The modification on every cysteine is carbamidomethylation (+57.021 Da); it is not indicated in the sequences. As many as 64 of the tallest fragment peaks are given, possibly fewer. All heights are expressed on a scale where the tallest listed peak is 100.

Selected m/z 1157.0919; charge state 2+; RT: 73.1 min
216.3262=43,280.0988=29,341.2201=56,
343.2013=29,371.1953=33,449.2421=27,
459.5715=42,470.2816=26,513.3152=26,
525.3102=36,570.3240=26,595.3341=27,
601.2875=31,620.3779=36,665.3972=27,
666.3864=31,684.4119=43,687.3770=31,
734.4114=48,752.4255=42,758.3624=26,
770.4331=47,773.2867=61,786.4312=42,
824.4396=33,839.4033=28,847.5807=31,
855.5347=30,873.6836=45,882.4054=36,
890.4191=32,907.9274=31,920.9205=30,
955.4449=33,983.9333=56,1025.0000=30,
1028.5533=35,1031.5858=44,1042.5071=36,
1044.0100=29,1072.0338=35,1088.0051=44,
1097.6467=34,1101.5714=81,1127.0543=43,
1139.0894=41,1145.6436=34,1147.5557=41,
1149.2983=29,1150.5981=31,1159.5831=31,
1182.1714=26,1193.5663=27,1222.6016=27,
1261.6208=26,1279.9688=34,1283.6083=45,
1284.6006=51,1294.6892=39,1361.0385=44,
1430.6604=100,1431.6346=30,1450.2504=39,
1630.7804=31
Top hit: NLLQTLSIFDSEEDITTFVK
Probability: 0.90
Calculated monoisotopic mass: 2312.1788 Da; Precursor error: -4.1 ppm; Intensity explained: 20%; Observed mass: 2312.169 Da
Peak assignments:
  595.33 y(5)
  1283.61 y(11)
  1430.66 y(12)
  1630.78 y(14)
  341.22 b(3)
  570.32 b(5)
  770.43 b(7)
  665.40 b(6)-H2O
  666.39 b(6)-NH3
  752.43 b(7)-H2O
  1284.60 y(11) isotope

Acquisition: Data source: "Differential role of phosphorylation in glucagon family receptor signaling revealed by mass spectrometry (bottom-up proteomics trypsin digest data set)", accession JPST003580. Sample organism: Homo sapiens. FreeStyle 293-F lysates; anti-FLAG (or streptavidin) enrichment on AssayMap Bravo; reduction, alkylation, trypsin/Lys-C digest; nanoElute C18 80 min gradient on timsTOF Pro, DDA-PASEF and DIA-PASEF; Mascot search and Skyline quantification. Recorded for this sample: strain: FreeStyle 293-F; material: cells; treatment: vehicle (DMSO); time: 10 min. Cleaved with trypsin.